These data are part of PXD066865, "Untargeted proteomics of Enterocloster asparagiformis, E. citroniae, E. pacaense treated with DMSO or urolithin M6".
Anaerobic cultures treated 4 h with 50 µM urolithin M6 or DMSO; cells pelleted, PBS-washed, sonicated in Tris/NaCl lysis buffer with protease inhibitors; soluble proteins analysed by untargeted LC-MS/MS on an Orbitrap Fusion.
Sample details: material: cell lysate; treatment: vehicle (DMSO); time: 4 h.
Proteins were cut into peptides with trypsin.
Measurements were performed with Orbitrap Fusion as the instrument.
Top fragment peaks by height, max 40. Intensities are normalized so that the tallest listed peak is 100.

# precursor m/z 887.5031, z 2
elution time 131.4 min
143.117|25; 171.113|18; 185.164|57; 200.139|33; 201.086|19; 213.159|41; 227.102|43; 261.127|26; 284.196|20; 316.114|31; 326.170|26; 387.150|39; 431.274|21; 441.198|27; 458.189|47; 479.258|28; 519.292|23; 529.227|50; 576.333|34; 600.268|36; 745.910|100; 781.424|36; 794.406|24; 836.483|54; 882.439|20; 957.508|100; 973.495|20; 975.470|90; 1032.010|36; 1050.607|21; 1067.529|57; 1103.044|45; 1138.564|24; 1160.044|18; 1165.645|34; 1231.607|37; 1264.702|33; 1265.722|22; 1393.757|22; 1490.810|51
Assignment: VIAPEVDTIFLTTNLK
Certainty: 0.99
Competing matches: none found
Molecular formula: C82H136N18O25; Theoretical neutral mass: 1772.9924 Da; Mass error: -0.4 ppm; Share of listed intensity explained: 37%; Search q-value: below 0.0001; Neutral mass: 1772.992 Da
Fragment matches:
a2 185.164
b2 213.159
b3 284.196
internal PEV 326.170
internal PEVD 441.198
y5 576.333
y13^2 745.910
y14^2 781.424
y7 836.483
y9 1050.607
y10 1165.645
y11 1264.702
y12 1393.757
y13 1490.810